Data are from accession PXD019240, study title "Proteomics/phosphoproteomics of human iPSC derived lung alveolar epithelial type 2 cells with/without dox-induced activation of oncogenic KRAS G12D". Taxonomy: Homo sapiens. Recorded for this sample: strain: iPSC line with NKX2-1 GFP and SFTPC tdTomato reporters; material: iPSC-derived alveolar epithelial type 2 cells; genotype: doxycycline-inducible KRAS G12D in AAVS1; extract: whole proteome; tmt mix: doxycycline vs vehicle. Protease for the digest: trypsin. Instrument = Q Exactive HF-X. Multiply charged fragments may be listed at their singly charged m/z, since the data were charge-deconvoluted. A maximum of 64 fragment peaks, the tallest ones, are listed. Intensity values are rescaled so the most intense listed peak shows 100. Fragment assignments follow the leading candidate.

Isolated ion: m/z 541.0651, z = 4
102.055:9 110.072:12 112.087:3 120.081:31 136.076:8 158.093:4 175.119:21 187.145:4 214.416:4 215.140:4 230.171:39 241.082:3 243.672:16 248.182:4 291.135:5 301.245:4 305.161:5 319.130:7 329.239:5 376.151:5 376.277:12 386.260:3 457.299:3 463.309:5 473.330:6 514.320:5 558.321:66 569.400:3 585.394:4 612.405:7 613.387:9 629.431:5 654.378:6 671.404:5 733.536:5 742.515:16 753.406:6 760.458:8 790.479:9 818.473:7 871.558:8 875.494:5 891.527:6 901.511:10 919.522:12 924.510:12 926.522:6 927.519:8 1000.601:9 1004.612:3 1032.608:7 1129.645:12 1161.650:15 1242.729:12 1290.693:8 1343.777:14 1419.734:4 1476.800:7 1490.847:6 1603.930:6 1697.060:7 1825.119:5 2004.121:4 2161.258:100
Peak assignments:
175.119 → y1 +R
629.431 → y3 +PK(tmt)
742.515 → y4 +L
871.558 → y5 +E
1000.601 → y6 +E
1129.645 → y7 +E
1242.729 → y8 +L
1343.777 → y9 +T
1490.847 → y10 +F
1603.930 → y11 +I
558.321 → b3 +(tmt)-RGD
671.404 → b4 +I
818.473 → b5 +F
919.522 → b6 +T
1032.608 → b7 +L
1161.650 → b8 +E
1290.693 → b9 +E
1419.734 → b10 +E
158.093 → y1-NH3
612.405 → y3-NH3
654.378 → b4-NH3
901.511 → b6-H2O
790.479 → a5
891.527 → a6
1004.612 → a7
187.145 → internal-TL-CO
215.140 → internal-TL
102.055 → imm(E)
112.087 → imm(R-NH3)
120.081 → imm(F)
230.171 → intact tag
Potential peptides:
#1 (tmt)-RGDIFTLEEELPK(tmt)R: 99%
Molecular formula: C91[13C]8H163N23[15N]2O28; Calculated mass: 2160.2308 Da; Error: +0.2 ppm; Intensity explained: 55%; Taxon: Homo sapiens; Precursor neutral mass: 2160.231 Da; Order not shown by the fragments: R1-D3, P12-K13